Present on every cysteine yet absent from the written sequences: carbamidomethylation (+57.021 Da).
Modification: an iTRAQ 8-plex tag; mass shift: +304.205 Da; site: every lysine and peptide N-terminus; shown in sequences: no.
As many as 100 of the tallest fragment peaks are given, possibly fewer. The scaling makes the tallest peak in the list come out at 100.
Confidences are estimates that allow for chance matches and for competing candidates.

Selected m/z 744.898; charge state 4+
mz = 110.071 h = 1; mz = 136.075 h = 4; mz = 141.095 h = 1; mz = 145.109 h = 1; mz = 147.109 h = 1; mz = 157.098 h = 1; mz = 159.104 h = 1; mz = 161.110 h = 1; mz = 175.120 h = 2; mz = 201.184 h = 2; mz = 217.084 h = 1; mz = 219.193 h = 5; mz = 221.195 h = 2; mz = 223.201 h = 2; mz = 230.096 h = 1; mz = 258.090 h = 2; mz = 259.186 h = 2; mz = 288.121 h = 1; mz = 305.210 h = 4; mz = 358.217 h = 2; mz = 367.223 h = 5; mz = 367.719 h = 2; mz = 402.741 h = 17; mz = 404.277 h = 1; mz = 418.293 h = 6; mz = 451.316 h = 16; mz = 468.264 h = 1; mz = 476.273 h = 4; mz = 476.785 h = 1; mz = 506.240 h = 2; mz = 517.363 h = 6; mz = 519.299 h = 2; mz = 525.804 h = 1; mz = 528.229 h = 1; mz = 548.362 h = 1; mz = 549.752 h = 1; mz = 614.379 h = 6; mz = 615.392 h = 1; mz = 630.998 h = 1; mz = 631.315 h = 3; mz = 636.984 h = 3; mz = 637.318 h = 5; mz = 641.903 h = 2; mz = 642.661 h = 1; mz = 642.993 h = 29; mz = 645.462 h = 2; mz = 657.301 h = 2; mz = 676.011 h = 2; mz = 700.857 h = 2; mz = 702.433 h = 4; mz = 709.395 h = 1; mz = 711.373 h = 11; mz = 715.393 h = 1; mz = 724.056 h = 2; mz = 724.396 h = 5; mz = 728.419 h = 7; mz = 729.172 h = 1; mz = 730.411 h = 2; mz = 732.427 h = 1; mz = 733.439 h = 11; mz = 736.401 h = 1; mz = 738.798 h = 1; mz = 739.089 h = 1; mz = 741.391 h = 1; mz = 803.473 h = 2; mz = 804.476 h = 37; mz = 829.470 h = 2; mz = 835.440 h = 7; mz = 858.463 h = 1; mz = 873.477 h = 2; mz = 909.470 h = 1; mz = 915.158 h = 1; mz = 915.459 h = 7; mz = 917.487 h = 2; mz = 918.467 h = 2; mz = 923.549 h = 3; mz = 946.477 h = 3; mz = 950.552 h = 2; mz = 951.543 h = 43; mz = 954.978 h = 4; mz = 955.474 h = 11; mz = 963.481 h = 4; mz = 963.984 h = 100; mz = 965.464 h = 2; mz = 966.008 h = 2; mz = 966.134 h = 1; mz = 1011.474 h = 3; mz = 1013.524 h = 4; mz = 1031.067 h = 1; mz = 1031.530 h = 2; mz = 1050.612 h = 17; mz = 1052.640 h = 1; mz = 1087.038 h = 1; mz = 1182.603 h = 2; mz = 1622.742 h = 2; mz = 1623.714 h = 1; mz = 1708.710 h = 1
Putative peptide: LVTDAFVPCGGRPGTIDSTNYK
Probability correct: 99%
Modified residues: only the fixed ones | Calculated mass: 2975.5636 Da | Share of listed intensity explained: 67% | Backbone bonds with an ion: 13 of 21 | Organism: Phaeodactylum tricornutum | Neutral mass: 2975.563 Da | Residues the ladder does not order: T3-D4, G10-I16, D17-S18
Assigned peaks: immonium Y = 136.075, PC-CO internal = 230.096, PC internal = 258.090, TDA internal = 288.121, cleaved tag = 305.210, b1 = 418.293, y1 = 451.316, b2 = 517.363, y2 = 614.379, y15+++ = 642.993, y16+++ = 676.011, y3 = 728.419, b4 = 733.439, b5 = 804.476, y4 = 829.470, y13++ = 835.440, y14++ = 915.459, a6 = 923.549, b6 = 951.543, y15-H2O++ = 954.978, y15-NH3++ = 955.474, y15++ = 963.984, y16++ = 1013.524, y6 = 1031.530, b7 = 1050.612

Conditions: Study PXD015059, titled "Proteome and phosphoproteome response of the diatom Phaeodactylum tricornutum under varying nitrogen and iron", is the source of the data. Sampled organism(s): Phaeodactylum tricornutum. Conditions of this sample: material: cells. The protease here was trypsin. Recorded on LTQ Orbitrap Velos.